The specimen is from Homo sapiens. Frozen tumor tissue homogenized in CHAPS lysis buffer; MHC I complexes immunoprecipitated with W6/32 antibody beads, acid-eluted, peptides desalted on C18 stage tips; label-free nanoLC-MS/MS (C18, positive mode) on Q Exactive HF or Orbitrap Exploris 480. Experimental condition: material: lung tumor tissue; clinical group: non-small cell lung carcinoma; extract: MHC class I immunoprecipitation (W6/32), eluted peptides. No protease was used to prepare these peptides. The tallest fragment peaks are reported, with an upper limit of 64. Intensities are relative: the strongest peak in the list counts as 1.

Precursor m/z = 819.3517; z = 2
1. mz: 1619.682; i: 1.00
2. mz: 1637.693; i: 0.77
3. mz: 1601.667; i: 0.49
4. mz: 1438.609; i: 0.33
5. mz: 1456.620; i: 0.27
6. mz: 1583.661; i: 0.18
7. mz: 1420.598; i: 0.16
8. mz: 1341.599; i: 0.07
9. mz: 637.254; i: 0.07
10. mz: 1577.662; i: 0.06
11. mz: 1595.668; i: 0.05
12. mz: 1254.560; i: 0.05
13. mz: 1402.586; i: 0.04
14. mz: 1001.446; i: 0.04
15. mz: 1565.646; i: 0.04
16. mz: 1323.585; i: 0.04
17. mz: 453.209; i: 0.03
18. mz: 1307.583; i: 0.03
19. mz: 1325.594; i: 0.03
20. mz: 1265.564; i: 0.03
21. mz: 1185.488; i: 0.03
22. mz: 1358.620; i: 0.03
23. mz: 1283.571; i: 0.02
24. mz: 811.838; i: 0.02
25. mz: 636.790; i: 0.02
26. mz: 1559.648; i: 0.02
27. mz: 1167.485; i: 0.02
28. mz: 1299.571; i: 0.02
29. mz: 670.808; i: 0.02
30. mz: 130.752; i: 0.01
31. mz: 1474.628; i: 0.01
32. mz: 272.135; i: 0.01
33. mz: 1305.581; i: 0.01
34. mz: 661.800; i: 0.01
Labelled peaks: y3 +RDY (453.209), y8 (1001.446), y10^2+ +RD (636.790), y12 +SD (1474.628), b5 (637.254), b10 (1185.488), b11 +R (1341.599), b12 +D (1456.620), y10-H2O (1254.560), b10-H2O (1167.485), b11-H2O (1323.585), b12-H2O (1438.609), precursor (1637.693)
Proposed peptides: {"YSDRDGYGRDRDY": "99%"}
Mods: none | Chemical formula: C68H96N22O26 | Mass error: +1.4 ppm | Intensity explained: 43% | Cleavages seen: 6 of 12